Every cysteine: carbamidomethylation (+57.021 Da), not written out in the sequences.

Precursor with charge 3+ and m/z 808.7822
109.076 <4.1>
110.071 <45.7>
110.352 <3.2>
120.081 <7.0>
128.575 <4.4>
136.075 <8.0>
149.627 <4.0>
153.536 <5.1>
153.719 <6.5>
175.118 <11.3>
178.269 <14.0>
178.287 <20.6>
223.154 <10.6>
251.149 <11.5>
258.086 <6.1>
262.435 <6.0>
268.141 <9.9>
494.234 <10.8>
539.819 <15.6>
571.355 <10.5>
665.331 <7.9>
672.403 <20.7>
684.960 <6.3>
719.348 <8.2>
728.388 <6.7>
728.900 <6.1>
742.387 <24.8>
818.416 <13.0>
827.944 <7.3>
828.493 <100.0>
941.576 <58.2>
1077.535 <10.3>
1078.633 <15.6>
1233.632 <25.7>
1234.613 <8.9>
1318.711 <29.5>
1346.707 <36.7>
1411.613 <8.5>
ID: (-17.03)-QRPEPQVTGTVGLHLGVTPSVIR
ID confidence: almost certain, 99%
Mods: cyclisation to pyroglutamate on the N-terminus
Calculated monoisotopic mass: 2423.3285 Da
Error: -1.5 ppm
Measured neutral mass: 2423.325 Da
Stretches of unproven order: Q1-R2, P3-E4, P5-Q6, T8-T10, V11-G12, G16-V17, P19-I22
Peak identities:
110.071 → imm(H)
175.118 → y1+
223.154 → int(LH-CO)
251.149 → int(LH)
268.141 → b2+
494.234 → b4+
539.819 → y10++
571.355 → y5+
672.403 → y6+
719.348 → b6+
742.387 → b14++
818.416 → b7+
828.493 → y8+
941.576 → y9+
1077.535 → b10+
1078.633 → y10+
1233.632 → b12+
1318.711 → a13+
1346.707 → b13+

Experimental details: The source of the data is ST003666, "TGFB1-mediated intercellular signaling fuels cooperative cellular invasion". The sample was obtained from Homo sapiens. Sample conditions: material: conditioned medium; strain: leader subpopulation. Digestion enzyme: trypsin. These are HCD spectra acquired on Thermo Orbitrap Fusion Lumos Tribrid.